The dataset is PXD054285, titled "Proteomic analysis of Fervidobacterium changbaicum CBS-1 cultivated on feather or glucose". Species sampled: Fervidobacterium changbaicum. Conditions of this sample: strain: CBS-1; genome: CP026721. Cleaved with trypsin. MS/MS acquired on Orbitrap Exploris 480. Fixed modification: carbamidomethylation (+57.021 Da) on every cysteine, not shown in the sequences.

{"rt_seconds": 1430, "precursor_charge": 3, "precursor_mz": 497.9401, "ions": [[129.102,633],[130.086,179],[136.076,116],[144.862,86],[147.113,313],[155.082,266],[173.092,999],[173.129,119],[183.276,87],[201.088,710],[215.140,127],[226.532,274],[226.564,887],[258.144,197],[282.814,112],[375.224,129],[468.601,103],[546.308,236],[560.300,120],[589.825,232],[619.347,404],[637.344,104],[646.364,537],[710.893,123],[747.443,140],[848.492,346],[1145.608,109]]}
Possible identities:
1. AELSDKTKPFVEK (almost certain)
Mods: none
Calculated mass: 1490.7981 Da
Share of listed intensity explained: 67%
Backbone bonds with an ion: 9 of 12
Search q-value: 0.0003
Protein's organism: Fervidobacterium changbaicum
Order taken from the database: D5-K6, P9-F10, V11-E12
Identified fragments:
147.11: y1
375.22: y3
619.35: y5
747.44: y6
848.49: y7
546.31: y9 2+
589.83: y10 2+
646.36: y11 2+
710.89: y12 2+
201.09: b2
129.10: y1-H2O
130.09: y1-NH3
258.14: y2-H2O
173.09: a2